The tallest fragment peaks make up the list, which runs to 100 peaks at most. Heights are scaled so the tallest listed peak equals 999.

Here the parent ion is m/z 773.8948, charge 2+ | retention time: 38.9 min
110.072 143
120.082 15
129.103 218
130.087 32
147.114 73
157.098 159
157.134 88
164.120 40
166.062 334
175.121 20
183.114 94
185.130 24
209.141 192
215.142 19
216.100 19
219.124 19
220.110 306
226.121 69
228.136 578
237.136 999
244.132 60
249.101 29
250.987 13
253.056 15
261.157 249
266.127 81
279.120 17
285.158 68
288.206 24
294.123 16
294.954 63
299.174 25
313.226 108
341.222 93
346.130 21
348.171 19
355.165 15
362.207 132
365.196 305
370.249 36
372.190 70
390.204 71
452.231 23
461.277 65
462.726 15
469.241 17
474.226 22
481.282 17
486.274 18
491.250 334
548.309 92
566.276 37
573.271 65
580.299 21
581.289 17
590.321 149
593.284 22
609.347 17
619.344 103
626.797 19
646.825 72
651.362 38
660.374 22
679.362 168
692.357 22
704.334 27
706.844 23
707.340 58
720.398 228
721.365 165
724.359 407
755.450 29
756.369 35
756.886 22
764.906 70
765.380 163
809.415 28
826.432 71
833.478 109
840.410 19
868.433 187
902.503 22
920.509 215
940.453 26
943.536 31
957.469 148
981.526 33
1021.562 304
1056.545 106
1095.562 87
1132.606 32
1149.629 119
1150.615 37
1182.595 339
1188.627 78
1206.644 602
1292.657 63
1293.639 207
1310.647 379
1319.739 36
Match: VHQSNIFMVTENK (99%)
Molecular formula: C67H107N19O21S | Theoretical neutral mass: 1545.7610 Da | Precursor mass error: +9.1 ppm | From protein: Ciliated left-right organizer ZP-N domains-containing protein (CIROZ, Q8N9H9) | Location: 297-309 | Observed mass: 1545.775 Da | Order not fixed by the main ion series: none
Assignments:
  147.114 y1+ +K
  261.157 y2+ +N
  390.204 y3+ +E
  491.250 y4+ +T
  590.321 y5+ +V
  721.365 y6+ +M
  868.433 y7+ +F
  981.526 y8+ +I
  1095.562 y9+ +N
  1182.595 y10+ +S
  1310.647 y11+ +Q
  724.359 y12++ +H
  237.136 b2+ +VH
  365.196 b3+ +Q
  452.231 b4+ +S
  566.276 b5+ +N
  679.362 b6+ +I
  826.432 b7+ +F
  957.469 b8+ +M
  1056.545 b9+ +V
  129.103 y1-H2O+
  130.087 y1-NH3+
  244.132 y2-NH3+
  372.190 y3-H2O+
  474.226 y4-NH3+
  704.334 y6-NH3+
  1292.657 y11-H2O+
  1293.639 y11-NH3+
  646.825 y11-H2O++
  219.124 b2-H2O+
  348.171 b3-NH3+
  809.415 b7-NH3+
  940.453 b8-NH3+
  209.141 a2+
  651.362 a6+
  764.906 p-H2O++
  765.380 p-NH3++
  216.100 internal-QS
  228.136 internal-NI
  266.127 internal-HQ
  279.120 internal-FM
  110.072 Imm-H
  120.082 Imm-F

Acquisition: The sample derives from Homo sapiens. Proteolysis was carried out with trypsin. Fragmentation method: HCD.